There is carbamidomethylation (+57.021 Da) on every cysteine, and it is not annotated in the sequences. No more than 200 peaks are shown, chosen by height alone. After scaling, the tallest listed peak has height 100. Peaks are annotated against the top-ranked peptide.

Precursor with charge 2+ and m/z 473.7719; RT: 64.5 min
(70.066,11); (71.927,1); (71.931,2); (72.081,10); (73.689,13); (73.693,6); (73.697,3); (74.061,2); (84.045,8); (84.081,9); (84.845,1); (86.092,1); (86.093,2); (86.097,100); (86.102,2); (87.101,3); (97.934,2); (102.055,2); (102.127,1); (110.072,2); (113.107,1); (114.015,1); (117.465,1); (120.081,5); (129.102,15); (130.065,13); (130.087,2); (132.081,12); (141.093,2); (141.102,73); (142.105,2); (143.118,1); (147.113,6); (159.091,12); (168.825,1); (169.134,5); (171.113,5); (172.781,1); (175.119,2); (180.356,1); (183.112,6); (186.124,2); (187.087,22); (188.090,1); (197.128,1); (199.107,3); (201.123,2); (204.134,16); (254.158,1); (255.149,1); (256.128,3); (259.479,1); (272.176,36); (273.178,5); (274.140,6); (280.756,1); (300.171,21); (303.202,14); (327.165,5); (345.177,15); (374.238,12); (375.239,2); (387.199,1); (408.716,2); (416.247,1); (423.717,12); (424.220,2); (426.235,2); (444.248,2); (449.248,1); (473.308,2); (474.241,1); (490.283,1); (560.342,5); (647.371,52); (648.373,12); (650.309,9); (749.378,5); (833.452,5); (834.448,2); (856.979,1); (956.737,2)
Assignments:
- y1 +K, 147.113
- y2 +G, 204.134
- y3 +V, 303.202
- y4 +A, 374.238
- y6 +SV, 560.342
- y7 +S, 647.371
- y8 +W, 833.452
- b2 +LW, 300.171
- b3 +S, 387.199
- y1-H2O, 129.102
- y1-NH3, 130.087
- y2-H2O, 186.124
- y8-NH3^2, 408.716
- a2, 272.176
- int VA-CO, 143.118
- int VA, 171.113
- int SSV-H2O, 256.128
- int SSV, 274.140
- int SSVA, 345.177
- imm(V), 72.081
- imm(K-NH3), 84.081
- imm(L/I), 86.097
- imm(W), 159.091
- imm(L/I) 13C, 87.101
- a2 13C, 273.178
- y4 13C, 375.239
- y7 13C, 648.373
- y8 13C, 834.448
Possible identities:
#1 LWSSVAVGK: 99%
Mods: none; Formula: C44H71N11O12; Calculated mass: 945.5284 Da; Matched intensity: 58%; Bond coverage: 7 of 8; Organism: Nematostella vectensis

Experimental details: The sample was taken from Nematostella vectensis. Digestion protease: trypsin. Measured on Q Exactive (HCD).